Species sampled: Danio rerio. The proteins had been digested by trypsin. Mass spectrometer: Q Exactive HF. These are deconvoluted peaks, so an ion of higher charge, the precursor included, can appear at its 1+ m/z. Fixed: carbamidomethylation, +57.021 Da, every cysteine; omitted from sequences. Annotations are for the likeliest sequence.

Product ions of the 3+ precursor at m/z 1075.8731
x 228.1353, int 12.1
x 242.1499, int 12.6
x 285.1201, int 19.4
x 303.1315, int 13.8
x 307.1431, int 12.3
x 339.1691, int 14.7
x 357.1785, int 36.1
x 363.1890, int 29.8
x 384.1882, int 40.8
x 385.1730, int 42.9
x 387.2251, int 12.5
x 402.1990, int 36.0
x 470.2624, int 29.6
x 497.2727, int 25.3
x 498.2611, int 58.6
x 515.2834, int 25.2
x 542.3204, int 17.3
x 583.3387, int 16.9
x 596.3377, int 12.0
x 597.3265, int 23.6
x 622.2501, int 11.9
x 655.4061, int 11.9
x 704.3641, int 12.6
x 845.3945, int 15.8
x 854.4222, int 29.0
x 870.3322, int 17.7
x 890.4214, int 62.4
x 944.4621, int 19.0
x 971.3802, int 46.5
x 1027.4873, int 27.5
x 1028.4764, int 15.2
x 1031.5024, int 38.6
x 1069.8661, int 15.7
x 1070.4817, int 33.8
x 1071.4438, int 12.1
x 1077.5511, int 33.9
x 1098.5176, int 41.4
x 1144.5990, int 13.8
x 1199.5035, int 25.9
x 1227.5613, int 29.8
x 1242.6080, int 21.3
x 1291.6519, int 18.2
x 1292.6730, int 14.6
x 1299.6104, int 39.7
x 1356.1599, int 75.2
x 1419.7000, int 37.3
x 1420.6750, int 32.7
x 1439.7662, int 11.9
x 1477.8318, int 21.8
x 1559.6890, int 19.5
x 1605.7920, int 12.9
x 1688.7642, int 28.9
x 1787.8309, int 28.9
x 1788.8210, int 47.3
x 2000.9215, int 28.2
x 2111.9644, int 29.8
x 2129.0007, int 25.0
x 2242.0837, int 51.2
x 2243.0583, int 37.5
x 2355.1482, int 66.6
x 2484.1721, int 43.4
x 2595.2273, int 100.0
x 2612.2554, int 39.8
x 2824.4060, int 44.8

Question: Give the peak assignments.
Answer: [(2595.2273, "y23-NH3"), (1356.1599, "y24^2"), (2355.1482, "y21"), (890.4214, "y8"), (498.2611, "b5-NH3"), (2242.0837, "y20"), (1788.8210, "y16 iso1"), (2824.4060, "y25"), (2484.1721, "y22"), (385.1730, "b4-NH3"), (1098.5176, "y10"), (384.1882, "b4-H2O"), (2612.2554, "y23"), (357.1785, "VQE internal"), (402.1990, "b4"), (1227.5613, "y11"), (363.1890, "y3"), (2111.9644, "y19-NH3"), (470.2624, "IVQE internal"), (854.4222, "b8-NH3"), (1688.7642, "y15"), (1787.8309, "y16"), (2000.9215, "y18"), (1027.4873, "y9"), (497.2727, "b5-H2O"), (515.2834, "b5"), (2129.0007, "y19"), (597.3265, "b6-NH3"), (1242.6080, "y22^2"), (1559.6890, "y14"), (285.1201, "b3-H2O"), (1069.8661, "p-H2O^3"), (339.1691, "VQE-H2O internal"), (303.1315, "b3"), (242.1499, "IQ internal"), (704.3641, "y6"), (387.2251, "SSVI internal"), (228.1353, "VQ internal"), (596.3377, "b6-H2O")]

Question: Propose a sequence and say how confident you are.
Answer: QSSVIVQEIIQNVVENFAEAHGEQNVSEK
Confidence in the match: 0.99
Not ruled out: n/a

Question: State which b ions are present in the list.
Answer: b3, b4 and b5.